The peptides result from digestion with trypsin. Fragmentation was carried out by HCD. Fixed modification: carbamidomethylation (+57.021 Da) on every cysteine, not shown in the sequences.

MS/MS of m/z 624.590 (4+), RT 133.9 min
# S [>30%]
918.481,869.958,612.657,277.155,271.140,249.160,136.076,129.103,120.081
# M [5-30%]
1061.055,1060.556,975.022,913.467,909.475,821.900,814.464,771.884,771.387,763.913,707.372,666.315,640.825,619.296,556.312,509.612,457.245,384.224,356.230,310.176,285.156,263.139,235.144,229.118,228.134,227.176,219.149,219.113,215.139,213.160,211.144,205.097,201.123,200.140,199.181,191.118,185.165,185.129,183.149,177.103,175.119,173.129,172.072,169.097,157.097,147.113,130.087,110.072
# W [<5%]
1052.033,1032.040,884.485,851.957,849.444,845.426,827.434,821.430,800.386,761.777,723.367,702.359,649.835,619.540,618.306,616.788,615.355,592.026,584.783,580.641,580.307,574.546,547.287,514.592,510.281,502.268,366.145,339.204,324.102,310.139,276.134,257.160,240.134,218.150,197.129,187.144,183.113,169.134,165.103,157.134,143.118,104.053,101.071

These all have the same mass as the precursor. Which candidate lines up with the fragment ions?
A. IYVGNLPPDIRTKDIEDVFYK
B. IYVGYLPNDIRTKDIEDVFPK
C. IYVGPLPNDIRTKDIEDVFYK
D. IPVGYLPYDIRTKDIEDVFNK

Candidate A.

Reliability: 0.90
Assigned peaks: F immonium 120.081, y1-H2O 129.103, y1-NH3 130.087, Y immonium 136.076, y1 147.113, internal VG 157.097, internal GN 172.072, internal LP-CO 183.149, internal NL-CO 200.140, internal DI-CO 201.123, internal LP 211.144, internal NL 228.134, internal DI 229.118, internal YV-CO 235.144, a2 249.160, internal YV 263.139, internal VGN 271.140, b2 277.155, internal GNL 285.156, internal PPD 310.139, y2 310.176, internal VGNL 384.224, y3 457.245, y12(3+) 509.612, b5 547.287, y4 556.312, y14(3+) 580.307, y14(3+) M+1 580.641, y15(3+) 612.657, y11(2+) 707.372, y12(2+) 763.913, y6 800.386, y13(2+) 821.430, y14(2+) 869.958, y15-H2O(2+) 909.475, y7 913.467, y15(2+) 918.481, y16(2+) 975.022, y17(2+) 1032.040, y18-NH3(2+) 1052.033, y18(2+) 1060.556, y18(2+) M+1 1061.055